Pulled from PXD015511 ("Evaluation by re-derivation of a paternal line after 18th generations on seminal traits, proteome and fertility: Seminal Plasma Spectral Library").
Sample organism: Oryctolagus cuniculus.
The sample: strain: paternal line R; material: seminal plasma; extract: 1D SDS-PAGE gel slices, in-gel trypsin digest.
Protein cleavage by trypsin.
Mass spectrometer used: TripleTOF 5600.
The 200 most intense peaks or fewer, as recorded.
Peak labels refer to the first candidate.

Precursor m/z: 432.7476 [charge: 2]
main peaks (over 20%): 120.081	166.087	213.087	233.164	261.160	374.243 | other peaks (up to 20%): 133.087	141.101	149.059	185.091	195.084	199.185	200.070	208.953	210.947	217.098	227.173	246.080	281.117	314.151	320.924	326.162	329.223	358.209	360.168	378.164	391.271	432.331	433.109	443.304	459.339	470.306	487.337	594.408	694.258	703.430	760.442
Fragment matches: y1 (166.087), y2 (281.117), y3 (378.164), b2 (261.160), b3 (374.243), b4 (487.337), a2 (233.164), int PD-CO (185.091), int PD (213.087), imm(F) (120.081)
Top candidate: LFLIPDF
Confidence: 0.99
Other possibilities: n/a
PTMs: none
Chemical formula: C45H65N7O10
Theoretical neutral mass: 863.4793 Da
Precursor error: +1.6 ppm
Backbone bonds with an ion: 5 of 6
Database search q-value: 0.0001
Order taken from the database: L1-F2